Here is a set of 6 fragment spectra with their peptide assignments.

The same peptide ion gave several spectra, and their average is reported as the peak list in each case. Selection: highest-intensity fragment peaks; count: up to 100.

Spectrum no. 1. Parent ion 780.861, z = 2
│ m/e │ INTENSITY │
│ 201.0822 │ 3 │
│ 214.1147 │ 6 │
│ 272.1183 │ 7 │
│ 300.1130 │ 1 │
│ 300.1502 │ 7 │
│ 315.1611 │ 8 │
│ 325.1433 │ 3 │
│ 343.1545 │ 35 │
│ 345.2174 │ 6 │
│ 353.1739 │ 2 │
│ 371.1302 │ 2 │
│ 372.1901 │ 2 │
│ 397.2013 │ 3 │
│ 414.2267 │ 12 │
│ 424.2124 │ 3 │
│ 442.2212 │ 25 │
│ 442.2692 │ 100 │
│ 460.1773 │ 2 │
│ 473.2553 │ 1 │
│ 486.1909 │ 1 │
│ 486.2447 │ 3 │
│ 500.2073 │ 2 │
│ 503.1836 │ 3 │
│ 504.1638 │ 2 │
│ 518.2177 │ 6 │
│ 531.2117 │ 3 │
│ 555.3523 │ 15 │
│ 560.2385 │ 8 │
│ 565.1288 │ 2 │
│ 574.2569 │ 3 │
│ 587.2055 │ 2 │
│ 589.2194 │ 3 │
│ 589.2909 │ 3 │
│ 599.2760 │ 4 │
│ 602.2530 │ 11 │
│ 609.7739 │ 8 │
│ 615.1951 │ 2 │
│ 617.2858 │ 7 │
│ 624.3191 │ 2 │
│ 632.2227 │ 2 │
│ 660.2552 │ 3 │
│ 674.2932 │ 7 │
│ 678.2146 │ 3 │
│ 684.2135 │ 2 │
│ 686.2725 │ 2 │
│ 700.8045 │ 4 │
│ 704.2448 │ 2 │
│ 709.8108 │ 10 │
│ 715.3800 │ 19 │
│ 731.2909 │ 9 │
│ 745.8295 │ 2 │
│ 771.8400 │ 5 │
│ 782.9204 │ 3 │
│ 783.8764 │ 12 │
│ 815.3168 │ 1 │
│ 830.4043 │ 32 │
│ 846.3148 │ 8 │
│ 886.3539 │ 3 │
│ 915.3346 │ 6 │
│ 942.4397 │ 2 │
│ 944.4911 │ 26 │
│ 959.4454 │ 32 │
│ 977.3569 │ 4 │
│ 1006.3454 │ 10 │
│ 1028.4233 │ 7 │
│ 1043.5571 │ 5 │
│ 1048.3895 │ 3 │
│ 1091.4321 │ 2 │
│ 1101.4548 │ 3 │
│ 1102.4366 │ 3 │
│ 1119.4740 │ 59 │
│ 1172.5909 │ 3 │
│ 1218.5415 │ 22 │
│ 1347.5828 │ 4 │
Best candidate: AAAEVC[Carbamidomethyl]EDC[Carbamidomethyl]IPGLR (prob. 99%)
PTMs: carbamidomethylation on C6 and carbamidomethylation on C9
Calculated monoisotopic mass: 1559.7072 Da
Interpreted peaks:
201.08,internal AE
214.11,b3
272.12,internal AAE
300.15,internal AEV
315.16,a4
325.14,b4-18
343.15,b4
345.22,y3
414.23,a5
424.21,b5-18
442.22,b5
442.27,y4
460.18,internal AEVC[Carbamidomethyl]
486.19,internal DC[Carbamidomethyl]IP
504.16,internal VC[Carbamidomethyl]ED
555.35,y5
560.24,y9^2
565.13,internal C[Carbamidomethyl]EDC[Carbamidomethyl]
574.26,a6
602.25,b6
609.77,y10^2
674.29,y11^2
700.80,y12-18^2
709.81,y12^2
715.38,y6
731.29,b7
771.84,p-18^2
830.40,y7
846.31,b8
959.45,y8
1006.35,b9
1102.44,y9-17
1119.47,y9
1218.54,y10
1347.58,y11

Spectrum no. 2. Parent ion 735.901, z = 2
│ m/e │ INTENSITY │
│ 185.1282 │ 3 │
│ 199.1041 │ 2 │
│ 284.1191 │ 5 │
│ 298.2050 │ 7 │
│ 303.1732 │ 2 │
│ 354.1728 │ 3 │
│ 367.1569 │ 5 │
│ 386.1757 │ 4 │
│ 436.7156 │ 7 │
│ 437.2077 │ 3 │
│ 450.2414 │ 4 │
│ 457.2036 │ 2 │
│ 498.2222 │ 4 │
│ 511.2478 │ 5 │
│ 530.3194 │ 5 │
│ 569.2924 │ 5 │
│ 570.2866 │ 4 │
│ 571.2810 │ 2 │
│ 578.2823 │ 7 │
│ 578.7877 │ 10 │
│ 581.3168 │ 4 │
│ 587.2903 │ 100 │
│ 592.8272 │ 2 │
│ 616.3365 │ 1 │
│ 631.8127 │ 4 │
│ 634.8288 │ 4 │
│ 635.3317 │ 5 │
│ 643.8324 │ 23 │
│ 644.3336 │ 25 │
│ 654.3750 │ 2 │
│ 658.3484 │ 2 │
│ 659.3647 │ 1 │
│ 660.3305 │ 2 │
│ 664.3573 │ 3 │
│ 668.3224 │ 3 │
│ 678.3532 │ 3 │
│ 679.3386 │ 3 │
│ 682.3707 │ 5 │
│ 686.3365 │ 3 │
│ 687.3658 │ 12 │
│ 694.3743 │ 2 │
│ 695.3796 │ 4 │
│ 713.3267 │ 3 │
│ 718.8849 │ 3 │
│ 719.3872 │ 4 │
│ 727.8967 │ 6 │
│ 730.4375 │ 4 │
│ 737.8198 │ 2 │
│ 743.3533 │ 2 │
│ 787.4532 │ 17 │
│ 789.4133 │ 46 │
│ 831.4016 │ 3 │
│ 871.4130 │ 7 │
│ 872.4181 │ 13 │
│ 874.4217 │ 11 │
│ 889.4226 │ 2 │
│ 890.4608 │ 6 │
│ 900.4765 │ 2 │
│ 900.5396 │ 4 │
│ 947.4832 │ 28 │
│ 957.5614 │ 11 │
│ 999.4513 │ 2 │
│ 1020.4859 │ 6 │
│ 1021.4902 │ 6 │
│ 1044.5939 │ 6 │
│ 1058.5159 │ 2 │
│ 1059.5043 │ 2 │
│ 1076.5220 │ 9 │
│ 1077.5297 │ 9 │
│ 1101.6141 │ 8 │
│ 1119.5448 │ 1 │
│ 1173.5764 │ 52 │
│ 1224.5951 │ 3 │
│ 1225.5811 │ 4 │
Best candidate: ALLPEGTPLEFQR (prob. 99%)
PTMs: none
Calculated monoisotopic mass: 1469.7878 Da
Interpreted peaks:
185.13,b2
199.10,internal TP
284.12,internal PEG
298.21,b3
303.17,y2
450.24,y3
578.28,y10-18^2
581.32,b6
587.29,y10^2
634.83,y11-18^2
635.33,y11-18^2 M+1
643.83,y11^2
644.33,y11^2 M+1
654.38,a7
664.36,b7-18
682.37,b7
789.41,y6
890.46,y7
947.48,y8
1058.52,y9-18
1059.50,y9-17
1076.52,y9
1077.53,y9 M+1
1173.58,y10

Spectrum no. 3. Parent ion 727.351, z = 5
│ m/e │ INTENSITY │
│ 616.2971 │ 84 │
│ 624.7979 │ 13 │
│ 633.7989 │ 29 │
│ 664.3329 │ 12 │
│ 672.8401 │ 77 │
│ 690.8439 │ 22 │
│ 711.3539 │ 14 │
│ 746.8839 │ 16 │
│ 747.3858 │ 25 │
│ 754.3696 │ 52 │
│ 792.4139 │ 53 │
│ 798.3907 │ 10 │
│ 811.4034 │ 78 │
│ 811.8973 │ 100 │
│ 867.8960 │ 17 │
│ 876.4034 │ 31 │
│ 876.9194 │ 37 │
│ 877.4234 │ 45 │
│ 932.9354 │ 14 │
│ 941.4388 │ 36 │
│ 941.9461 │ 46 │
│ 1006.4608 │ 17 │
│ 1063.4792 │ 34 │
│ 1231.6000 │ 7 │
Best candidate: DGLKPAESMISHIIEMEEDYINTSHPSFIGGSK (prob. 90%)
PTMs: none
Calculated monoisotopic mass: 3631.7174 Da
Interpreted peaks:
616.30,y12^2
624.80,b12-18^2
633.80,b12^2
664.33,y13-17^2
672.84,y13^2
711.35,b7
746.88,b14^2
747.39,b14^2 M+1
754.37,y14^2
792.41,y8
798.39,b8
811.40,b15^2
811.90,b15^2 M+1
867.90,y16-17^2
876.40,y16^2
876.92,b16^2
877.42,b16^2 M+1
932.94,b17-17^2
941.44,b17^2
941.95,b17^2 M+1
1063.48,b19^2
1231.60,y12

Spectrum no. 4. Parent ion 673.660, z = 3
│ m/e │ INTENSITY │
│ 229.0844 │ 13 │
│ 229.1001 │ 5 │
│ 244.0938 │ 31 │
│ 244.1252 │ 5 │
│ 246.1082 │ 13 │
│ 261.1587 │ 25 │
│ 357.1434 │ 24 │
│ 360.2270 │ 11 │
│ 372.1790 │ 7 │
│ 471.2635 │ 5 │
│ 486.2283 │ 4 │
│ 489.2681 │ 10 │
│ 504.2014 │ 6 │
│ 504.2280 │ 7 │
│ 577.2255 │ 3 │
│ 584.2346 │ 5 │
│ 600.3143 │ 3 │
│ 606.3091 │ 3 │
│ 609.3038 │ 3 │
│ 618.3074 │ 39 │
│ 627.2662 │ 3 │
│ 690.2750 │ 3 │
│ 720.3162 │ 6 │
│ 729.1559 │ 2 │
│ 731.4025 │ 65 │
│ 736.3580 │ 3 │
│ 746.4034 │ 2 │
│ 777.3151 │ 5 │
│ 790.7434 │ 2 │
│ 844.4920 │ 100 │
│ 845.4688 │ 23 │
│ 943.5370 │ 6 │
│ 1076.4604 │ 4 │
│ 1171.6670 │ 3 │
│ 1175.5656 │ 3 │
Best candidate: [Acetyl]-ADQFADSANNVIIEEVNK (prob. 99%)
PTMs: acetylation on the N-terminus
Calculated monoisotopic mass: 2017.9593 Da
Interpreted peaks:
229.08,b2
244.09,internal DQ
244.13,y2-17
261.16,y2
357.14,b3
360.23,y3
372.18,internal IEE
471.26,y4-18
489.27,y4
504.20,b4
600.31,y5-18
618.31,y5
690.28,b6
731.40,y6
777.32,b7
844.49,y7
943.54,y8
1076.46,b10
1171.67,y10

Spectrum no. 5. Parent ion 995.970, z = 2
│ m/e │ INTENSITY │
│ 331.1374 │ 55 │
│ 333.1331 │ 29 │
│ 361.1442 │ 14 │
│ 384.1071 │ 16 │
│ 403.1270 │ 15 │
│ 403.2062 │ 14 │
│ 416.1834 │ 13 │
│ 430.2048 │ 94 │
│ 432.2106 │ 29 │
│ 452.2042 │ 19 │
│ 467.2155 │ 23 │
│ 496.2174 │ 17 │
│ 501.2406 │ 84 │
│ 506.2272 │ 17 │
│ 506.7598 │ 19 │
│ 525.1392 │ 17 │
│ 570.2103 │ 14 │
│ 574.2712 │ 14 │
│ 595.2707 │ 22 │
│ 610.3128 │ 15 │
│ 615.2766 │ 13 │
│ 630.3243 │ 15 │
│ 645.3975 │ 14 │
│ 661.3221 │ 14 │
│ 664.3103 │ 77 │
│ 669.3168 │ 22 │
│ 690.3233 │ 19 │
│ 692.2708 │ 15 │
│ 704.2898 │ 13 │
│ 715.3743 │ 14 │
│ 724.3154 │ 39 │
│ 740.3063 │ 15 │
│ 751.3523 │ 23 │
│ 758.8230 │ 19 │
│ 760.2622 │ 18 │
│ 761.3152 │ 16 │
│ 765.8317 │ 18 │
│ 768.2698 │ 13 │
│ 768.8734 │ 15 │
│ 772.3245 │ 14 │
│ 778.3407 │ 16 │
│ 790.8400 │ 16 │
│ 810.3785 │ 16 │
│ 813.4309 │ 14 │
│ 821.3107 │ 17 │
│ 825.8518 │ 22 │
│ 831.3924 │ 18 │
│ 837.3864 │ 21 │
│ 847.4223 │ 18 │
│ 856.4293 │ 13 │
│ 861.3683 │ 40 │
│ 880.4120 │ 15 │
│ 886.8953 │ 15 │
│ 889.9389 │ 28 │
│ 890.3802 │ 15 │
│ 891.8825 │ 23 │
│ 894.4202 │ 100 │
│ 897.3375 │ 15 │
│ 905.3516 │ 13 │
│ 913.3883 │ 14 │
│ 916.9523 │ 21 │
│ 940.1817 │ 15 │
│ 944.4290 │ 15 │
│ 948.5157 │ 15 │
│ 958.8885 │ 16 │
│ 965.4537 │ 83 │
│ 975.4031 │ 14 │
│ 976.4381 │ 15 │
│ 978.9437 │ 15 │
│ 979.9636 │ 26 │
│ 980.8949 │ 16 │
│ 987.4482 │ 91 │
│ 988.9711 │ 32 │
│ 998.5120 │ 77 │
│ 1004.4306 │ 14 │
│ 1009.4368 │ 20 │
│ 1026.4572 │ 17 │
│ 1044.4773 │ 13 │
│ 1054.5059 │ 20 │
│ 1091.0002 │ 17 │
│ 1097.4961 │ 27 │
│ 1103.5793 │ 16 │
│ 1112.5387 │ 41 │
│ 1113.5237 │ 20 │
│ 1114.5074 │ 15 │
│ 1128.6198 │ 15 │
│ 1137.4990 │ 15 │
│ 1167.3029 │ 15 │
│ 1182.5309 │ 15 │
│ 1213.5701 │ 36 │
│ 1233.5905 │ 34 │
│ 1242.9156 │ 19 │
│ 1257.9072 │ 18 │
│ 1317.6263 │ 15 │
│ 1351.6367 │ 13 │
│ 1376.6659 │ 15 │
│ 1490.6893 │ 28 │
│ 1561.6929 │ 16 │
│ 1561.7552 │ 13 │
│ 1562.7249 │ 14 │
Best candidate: C[Carbamidomethyl]LGVAYNTFAGLEQEYR (prob. 99%)
PTMs: carbamidomethylation on C1
Calculated monoisotopic mass: 1989.9255 Da
Interpreted peaks:
331.14,b3
430.20,b4
467.22,y3
501.24,b5
595.27,y4
664.31,b6
724.32,y5
761.32,b7-17
778.34,b7
837.39,y6
861.37,b8-18
894.42,y7
965.45,y8
987.45,p-17^2
1009.44,b9-17
1026.46,b9
1097.50,b10
1112.54,y9
1113.52,y9 M+1
1137.50,b11-17
1213.57,y10
1490.69,y12
1561.69,y13

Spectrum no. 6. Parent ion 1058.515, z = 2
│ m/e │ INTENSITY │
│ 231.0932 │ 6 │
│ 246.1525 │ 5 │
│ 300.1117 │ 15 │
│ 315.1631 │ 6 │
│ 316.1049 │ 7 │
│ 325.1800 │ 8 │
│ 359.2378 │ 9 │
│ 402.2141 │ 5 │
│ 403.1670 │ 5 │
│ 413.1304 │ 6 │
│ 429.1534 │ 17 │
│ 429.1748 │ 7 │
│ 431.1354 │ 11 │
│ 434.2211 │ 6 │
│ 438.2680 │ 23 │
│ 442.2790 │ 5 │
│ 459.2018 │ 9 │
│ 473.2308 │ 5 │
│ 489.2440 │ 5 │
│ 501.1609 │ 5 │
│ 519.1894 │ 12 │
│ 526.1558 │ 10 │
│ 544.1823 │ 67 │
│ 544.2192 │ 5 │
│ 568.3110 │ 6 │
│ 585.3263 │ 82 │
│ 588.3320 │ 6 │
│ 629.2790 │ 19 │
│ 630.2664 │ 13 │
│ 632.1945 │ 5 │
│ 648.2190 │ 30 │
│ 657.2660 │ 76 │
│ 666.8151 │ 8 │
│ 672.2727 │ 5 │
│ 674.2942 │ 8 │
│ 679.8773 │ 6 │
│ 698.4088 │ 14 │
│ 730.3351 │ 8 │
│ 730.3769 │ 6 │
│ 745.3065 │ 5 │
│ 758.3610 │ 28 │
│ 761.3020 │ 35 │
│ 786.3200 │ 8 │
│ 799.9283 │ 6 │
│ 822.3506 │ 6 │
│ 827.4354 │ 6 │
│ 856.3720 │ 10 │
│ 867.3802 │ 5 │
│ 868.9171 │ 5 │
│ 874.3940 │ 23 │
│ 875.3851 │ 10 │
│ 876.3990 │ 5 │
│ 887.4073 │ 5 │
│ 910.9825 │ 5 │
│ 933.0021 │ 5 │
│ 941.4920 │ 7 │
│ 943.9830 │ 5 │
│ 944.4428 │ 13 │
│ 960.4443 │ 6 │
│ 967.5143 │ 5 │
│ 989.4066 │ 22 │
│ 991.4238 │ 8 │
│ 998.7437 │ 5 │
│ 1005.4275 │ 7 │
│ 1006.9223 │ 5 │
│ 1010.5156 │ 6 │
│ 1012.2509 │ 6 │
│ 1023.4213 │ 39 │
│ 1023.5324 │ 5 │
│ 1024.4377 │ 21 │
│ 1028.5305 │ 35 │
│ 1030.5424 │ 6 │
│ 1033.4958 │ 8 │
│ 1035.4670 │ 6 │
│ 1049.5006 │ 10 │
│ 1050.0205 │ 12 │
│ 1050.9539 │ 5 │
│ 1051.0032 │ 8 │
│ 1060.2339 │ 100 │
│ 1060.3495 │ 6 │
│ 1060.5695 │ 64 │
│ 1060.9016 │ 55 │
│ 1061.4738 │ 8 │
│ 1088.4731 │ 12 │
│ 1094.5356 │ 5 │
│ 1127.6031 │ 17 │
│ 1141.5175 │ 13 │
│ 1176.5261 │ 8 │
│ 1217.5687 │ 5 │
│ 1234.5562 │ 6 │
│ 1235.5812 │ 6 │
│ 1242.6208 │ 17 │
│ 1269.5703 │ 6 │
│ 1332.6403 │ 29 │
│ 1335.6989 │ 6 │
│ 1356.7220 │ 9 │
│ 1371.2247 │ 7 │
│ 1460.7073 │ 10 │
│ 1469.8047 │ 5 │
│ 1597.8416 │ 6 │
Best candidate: C[Carbamidomethyl]GDSVELLDVSNELPELAR (prob. 99%)
PTMs: carbamidomethylation on C1
Calculated monoisotopic mass: 2115.0154 Da
Interpreted peaks:
246.15,y2
359.24,y3
501.16,b5-18
519.19,b5
568.31,y5-17
585.33,y5
648.22,b6
698.41,y6
761.30,b7
827.44,y7
856.37,b8-18
874.39,b8
875.39,b8 M+1
876.40,b8 M+2
941.49,y8
989.41,b9
1010.52,y9-18
1028.53,y9
1049.50,p-18^2
1088.47,b10
1127.60,y10
1242.62,y11
1597.84,y14

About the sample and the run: The sample was taken from Zea mays. MS/MS fragmentation: CID.